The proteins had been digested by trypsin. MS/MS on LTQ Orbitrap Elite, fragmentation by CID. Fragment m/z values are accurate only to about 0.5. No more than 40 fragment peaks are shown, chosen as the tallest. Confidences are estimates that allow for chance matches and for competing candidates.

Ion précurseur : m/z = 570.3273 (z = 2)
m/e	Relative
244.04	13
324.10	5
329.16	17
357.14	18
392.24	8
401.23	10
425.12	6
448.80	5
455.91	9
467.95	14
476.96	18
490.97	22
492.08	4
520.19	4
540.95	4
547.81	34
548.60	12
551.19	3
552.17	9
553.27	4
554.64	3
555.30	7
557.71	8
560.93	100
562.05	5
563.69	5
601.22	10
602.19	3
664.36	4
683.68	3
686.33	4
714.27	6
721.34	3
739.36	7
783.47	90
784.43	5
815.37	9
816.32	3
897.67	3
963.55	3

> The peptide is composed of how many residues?
Residues: 11.

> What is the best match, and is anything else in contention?
AGDLPEGVLLR - very strong, 99%

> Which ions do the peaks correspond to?
401.23  y3
686.33  y6
783.47  y7
392.24  y7 2+
448.80  y8 2+
244.04  b3
357.14  b4
739.36  b8
721.34  b8-H2O
329.16  a4
555.30  a6
560.93  parent-H2O 2+
784.43  y7 13C